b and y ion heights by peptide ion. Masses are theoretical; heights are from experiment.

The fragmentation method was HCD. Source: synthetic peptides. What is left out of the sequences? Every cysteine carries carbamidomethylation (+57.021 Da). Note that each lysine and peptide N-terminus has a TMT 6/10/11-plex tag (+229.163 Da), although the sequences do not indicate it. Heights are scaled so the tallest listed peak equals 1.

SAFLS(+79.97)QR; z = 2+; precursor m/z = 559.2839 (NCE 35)
175.119/1.000 (y1)
303.178/0.470 (y2)
317.202/0.250 (b1)
388.239/0.400 (b2)
535.308/0.730 (b3)
648.392/0.330 (b4)

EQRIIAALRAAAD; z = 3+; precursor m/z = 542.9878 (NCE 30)
134.045/0.200 (y1)
205.082/0.340 (y2)
322.190/0.960 (b3^2)
359.213/0.920 (b1)
378.732/0.120 (b4^2)
435.274/0.110 (b5^2)
470.793/0.090 (b6^2)
487.271/0.090 (b2)
506.311/0.270 (b7^2)
562.853/0.100 (b8^2)
616.341/0.120 (y6)
634.875/1.000 (y12^2)
687.378/0.300 (y7)
758.416/0.580 (y8)
871.500/0.270 (y9)
984.584/0.280 (y10)

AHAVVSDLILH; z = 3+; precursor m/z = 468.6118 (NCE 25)
156.077/0.571 (y1)
219.637/0.190 (b2^2)
255.155/0.810 (b3^2)
269.161/0.476 (y2)
304.690/1.000 (b4^2)
354.224/0.428 (b5^2)
438.266/0.381 (b2)
455.253/0.810 (b7^2)
495.329/0.143 (y4)
509.303/0.619 (b3)
511.795/0.381 (b8^2)
608.372/0.381 (b4)
610.356/0.190 (y5)
697.388/0.857 (y6)
796.456/0.524 (y7)
895.525/0.143 (y8)

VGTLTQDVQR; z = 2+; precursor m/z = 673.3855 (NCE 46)
175.119/1.000 (y1)
303.178/0.150 (y2)
329.239/0.250 (b1)
386.260/0.240 (b2)
402.246/0.670 (y3)
487.308/0.550 (b3)
517.273/0.040 (y4)
600.392/0.400 (b4)
645.331/0.050 (y5)
701.440/0.120 (b5)
746.379/0.080 (y6)
944.525/0.170 (b7)
1017.532/0.050 (y9)

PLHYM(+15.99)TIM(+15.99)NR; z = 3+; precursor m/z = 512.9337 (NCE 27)
289.187/1.000 (b3^2)
370.718/0.571 (b4^2)
440.307/0.428 (b2)
444.236/0.571 (b5^2)
480.717/0.428 (y7^2)
494.760/0.143 (b6^2)
549.281/0.143 (y4)
577.366/0.857 (b3)
650.329/0.428 (y5)
797.364/0.143 (y6)